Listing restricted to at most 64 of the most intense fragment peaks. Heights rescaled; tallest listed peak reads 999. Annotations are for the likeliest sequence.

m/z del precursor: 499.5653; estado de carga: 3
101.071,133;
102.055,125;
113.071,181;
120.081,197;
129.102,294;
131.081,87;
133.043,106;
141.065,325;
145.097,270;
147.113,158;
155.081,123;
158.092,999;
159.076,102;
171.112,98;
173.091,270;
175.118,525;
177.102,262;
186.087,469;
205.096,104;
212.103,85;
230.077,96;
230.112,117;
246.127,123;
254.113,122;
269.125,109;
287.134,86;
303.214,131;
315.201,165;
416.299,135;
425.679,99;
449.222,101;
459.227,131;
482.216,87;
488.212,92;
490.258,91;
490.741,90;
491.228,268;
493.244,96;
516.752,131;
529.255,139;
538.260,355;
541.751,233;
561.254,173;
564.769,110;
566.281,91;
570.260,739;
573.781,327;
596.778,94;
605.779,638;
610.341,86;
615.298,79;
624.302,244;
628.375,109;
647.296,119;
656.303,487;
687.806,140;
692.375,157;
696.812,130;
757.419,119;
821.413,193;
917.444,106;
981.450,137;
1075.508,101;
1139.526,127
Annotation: 175.118 (y1+); 303.214 (y2+); 416.299 (y3+); 692.375 (y5+); 821.413 (y6+); 981.450 (y7+); 491.228 (y7++); 541.751 (y8++); 1139.526 (y9+); 570.260 (y9++); 605.779 (y10++); 656.303 (y11++); 186.087 (b2+); 287.134 (b3+); 628.375 (y5-CH4SO+); 757.419 (y6-CH4SO+); 917.444 (y7-CH4SO+); 459.227 (y7-CH4SO++); 482.216 (y7-H2O++); 538.260 (y9-CH4SO++); 561.254 (y9-H2O++); 573.781 (y10-CH4SO++); 596.778 (y10-H2O++); 624.302 (y11-CH4SO++); 647.296 (y11-H2O++); 269.125 (b3-H2O+); 158.092 (a2+); 131.081 (internal-GT-CO); 141.065 (internal-GT-H2O); 145.097 (internal-AT-CO); 155.081 (internal-AT-H2O); 159.076 (internal-GT); 173.091 (internal-AT); 212.103 (internal-TAG-H2O); 230.112 (internal-TAG); 102.055 (Imm-E); 133.043 (Imm-C(cam))
Suggested sequence: NATAGTC[Carbamidomethyl]EEM[Oxidation]LKR (confidence 0.99)
Modifications: carbamidomethylation on C7 and oxidation on M10
Matched intensity: 72%
Bonds covered: 10 of 12
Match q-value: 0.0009
Source protein: Ribulose bisphosphate carboxylase large chain (rbcL, P06292)
Location: 241-253
Precursor neutral mass: 1495.674 Da
Stretches of unproven order: N1-A2, E9-M10

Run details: Species of origin: Marchantia polymorpha. Digested with trypsin. Spectra from Q Exactive Plus, fragmentation method HCD.